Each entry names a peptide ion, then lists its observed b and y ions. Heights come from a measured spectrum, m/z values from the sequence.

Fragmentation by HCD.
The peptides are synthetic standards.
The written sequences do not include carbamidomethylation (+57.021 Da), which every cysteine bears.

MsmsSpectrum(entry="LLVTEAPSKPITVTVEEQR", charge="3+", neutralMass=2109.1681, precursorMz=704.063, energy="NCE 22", ions=[(175.119,6,"y1"),(227.175,99,"b2"),(326.244,29,"b3"),(381.193,13,"y6^2"),(427.292,11,"b4"),(432.220,14,"y3"),(481.251,5,"y8^2"),(556.334,13,"b5"),(561.263,39,"y4"),(575.348,4,"b11^2"),(586.320,7,"y10^2"),(625.871,10,"b12^2"),(627.371,36,"b6"),(660.331,39,"y5"),(675.406,7,"b13^2"),(725.929,15,"b14^2"),(742.409,100,"y13^2"),(761.379,53,"y6"),(777.928,62,"y14^2"),(842.449,52,"y15^2"),(860.447,17,"y7"),(892.973,93,"y16^2"),(942.507,88,"y17^2"),(961.495,12,"y8"),(1171.632,5,"y10"),(1250.735,7,"b12")])

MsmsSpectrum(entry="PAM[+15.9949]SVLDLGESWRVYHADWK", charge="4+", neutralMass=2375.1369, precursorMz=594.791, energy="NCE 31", ions=[(147.113,10,"y1"),(169.097,6,"b2"),(316.133,17,"b3"),(333.192,50,"y2"),(403.165,10,"b4"),(448.219,5,"y3"),(502.233,26,"b5"),(511.913,8,"y12^3"),(519.256,10,"y4"),(549.607,11,"y13^3"),(615.317,8,"b6"),(630.817,5,"y9^2"),(656.315,5,"y5"),(674.333,20,"y10^2"),(681.991,13,"b18^3"),(729.856,4,"b13^2"),(730.344,49,"b7"),(738.855,12,"y11^2"),(767.365,100,"y12^2"),(823.907,27,"y13^2"),(881.421,42,"y14^2"),(900.450,5,"b9"),(937.963,13,"y15^2")])

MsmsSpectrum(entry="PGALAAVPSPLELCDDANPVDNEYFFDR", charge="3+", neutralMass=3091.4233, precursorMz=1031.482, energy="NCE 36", ions=[(155.081,19,"b2"),(175.119,75,"y1"),(226.119,57,"b3"),(290.146,17,"y2"),(339.203,42,"b4"),(410.240,50,"b5"),(437.214,22,"y3"),(481.277,100,"b6"),(580.345,59,"b7"),(584.283,36,"y4"),(651.293,6,"y10^2"),(747.346,36,"y5"),(764.430,8,"b9"),(990.432,49,"y7"),(1105.458,48,"y8"),(1204.527,10,"y9"),(1301.580,98,"y10"),(1415.623,8,"y11")])

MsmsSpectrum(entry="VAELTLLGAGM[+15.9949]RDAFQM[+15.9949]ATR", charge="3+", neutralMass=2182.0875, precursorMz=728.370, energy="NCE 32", ions=[(171.113,83,"b2"),(175.119,13,"y1"),(276.167,2,"y2"),(300.155,77,"b3"),(413.239,13,"b4"),(514.287,11,"b5"),(622.298,3,"y5"),(627.371,11,"b6"),(672.353,3,"b13^2"),(693.816,15,"y12^2"),(722.327,100,"y13^2"),(769.366,3,"y6"),(778.869,65,"y14^2"),(835.411,36,"y15^2"),(840.403,5,"y7"),(845.435,4,"b16^2"),(885.935,73,"y16^2"),(942.477,39,"y17^2"),(955.430,3,"y8"),(1006.998,25,"y18^2"),(1042.517,16,"y19^2")])

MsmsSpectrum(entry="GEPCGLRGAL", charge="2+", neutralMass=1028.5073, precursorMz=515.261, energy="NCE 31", ions=[(132.102,3,"y1"),(187.071,7,"b2"),(373.703,3,"y7^2"),(416.262,2,"y4"),(422.229,100,"y8^2"),(529.346,1,"y5"),(586.367,27,"y6"),(746.398,36,"y7"),(843.451,38,"y8")])

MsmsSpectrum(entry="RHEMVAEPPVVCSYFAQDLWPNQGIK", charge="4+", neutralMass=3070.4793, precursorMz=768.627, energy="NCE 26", ions=[(147.113,20,"y1"),(260.197,4,"y2"),(317.218,5,"y3"),(327.163,4,"b5^2"),(328.690,7,"y6^2"),(421.730,7,"y7^2"),(427.203,13,"b7^2"),(445.277,4,"y4"),(475.729,23,"b8^2"),(554.250,4,"b4"),(559.320,6,"y5"),(573.790,13,"b10^2"),(623.324,13,"b11^2"),(653.319,8,"b5"),(656.373,100,"y6"),(703.339,7,"b12^2"),(724.356,12,"b6"),(746.855,12,"b13^2"),(828.387,5,"b14^2"),(842.452,38,"y7"),(853.398,62,"b7"),(901.921,12,"b15^2"),(937.440,6,"b16^2"),(950.451,9,"b8"),(955.536,10,"y8"),(1012.999,4,"y17^2"),(1047.504,11,"b9"),(1058.983,14,"b18^2"),(1070.563,14,"y9"),(1110.051,5,"y19^2"),(1115.525,13,"b19^2"),(1146.572,10,"b10"),(1198.621,6,"y10")])

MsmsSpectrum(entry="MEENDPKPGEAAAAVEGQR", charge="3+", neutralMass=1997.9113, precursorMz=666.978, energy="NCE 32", ions=[(175.119,24,"y1"),(261.090,29,"b2"),(360.199,42,"y3"),(489.242,54,"y4"),(578.291,34,"y12^2"),(588.310,45,"y5"),(619.203,16,"b5"),(642.339,12,"y13^2"),(659.347,59,"y6"),(690.865,62,"y14^2"),(730.384,51,"y7"),(801.421,33,"y8"),(805.400,8,"y16^2"),(869.921,26,"y17^2"),(872.458,17,"y9"),(934.443,21,"y18^2"),(1058.522,14,"y11"),(1155.575,100,"y12")])

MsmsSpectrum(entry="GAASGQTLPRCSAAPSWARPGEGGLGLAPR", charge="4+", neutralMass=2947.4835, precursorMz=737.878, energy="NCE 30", ions=[(129.066,27,"b2"),(175.119,7,"y1"),(200.103,18,"b3"),(272.172,4,"y2"),(287.135,12,"b4"),(343.209,3,"y3"),(344.156,5,"b5"),(513.314,3,"y5"),(540.958,9,"y16^3"),(625.852,6,"y13^2"),(629.304,3,"b13^2"),(686.347,3,"b8"),(718.891,11,"y14^2"),(722.704,5,"y21^3"),(740.441,8,"y8"),(755.055,67,"y22^3"),(762.408,19,"y15^2"),(792.750,24,"y23^3"),(810.934,62,"y16^2"),(826.432,64,"y24^3"),(846.452,18,"y17^2"),(869.119,26,"y25^3"),(881.971,5,"y18^2"),(888.126,87,"y26^3"),(917.137,100,"y27^3"),(925.487,5,"y19^2"),(939.501,3,"b10"),(940.816,39,"y28^3"),(1005.502,9,"y20^2"),(1023.558,16,"y11"),(1328.638,3,"b14")])

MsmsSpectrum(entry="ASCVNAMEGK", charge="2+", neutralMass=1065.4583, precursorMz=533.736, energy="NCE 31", ions=[(147.113,7,"y1"),(159.076,21,"b2"),(204.134,30,"y2"),(319.107,15,"b3"),(333.177,22,"y3"),(418.175,3,"b4"),(454.702,17,"y8^2"),(464.217,25,"y4"),(498.218,6,"y9^2"),(532.218,2,"b5"),(535.254,25,"y5"),(603.255,2,"b6"),(649.297,100,"y6"),(748.366,71,"y7"),(908.396,37,"y8"),(995.428,6,"y9")])

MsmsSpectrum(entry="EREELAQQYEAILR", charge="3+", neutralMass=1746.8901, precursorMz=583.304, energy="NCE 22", ions=[(175.119,11,"y1"),(201.147,1,"y3^2"),(236.666,1,"y4^2"),(272.622,1,"b4^2"),(286.151,3,"b2"),(288.203,21,"y2"),(301.187,3,"y5^2"),(329.164,6,"b5^2"),(364.682,33,"b6^2"),(382.719,26,"y6^2"),(401.287,22,"y3"),(428.712,62,"b7^2"),(446.748,21,"y7^2"),(472.324,61,"y4"),(492.741,80,"b8^2"),(510.777,23,"y8^2"),(544.236,12,"b4"),(546.296,6,"y9^2"),(574.273,37,"b9^2"),(601.367,100,"y5"),(602.838,1,"y10^2"),(638.794,17,"b10^2"),(657.320,50,"b5"),(667.359,1,"y11^2"),(674.312,11,"b11^2"),(728.357,66,"b6"),(730.854,4,"b12^2"),(764.430,100,"y6"),(787.396,1,"b13^2"),(856.416,33,"b7"),(892.489,45,"y7"),(984.474,26,"b8"),(1020.547,5,"y8"),(1091.584,1,"y9"),(1147.538,2,"b9"),(1276.580,1,"b10"),(1347.618,1,"b11")])

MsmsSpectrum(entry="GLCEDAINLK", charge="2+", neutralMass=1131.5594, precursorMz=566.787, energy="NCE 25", ions=[(147.113,8,"y1"),(171.113,18,"b2"),(260.197,5,"y2"),(331.143,18,"b3"),(337.198,1,"y6^2"),(374.240,13,"y3"),(481.734,100,"y8^2"),(487.324,6,"y4"),(575.213,1,"b5"),(646.250,1,"b6"),(673.388,23,"y6"),(802.430,28,"y7"),(962.461,27,"y8")])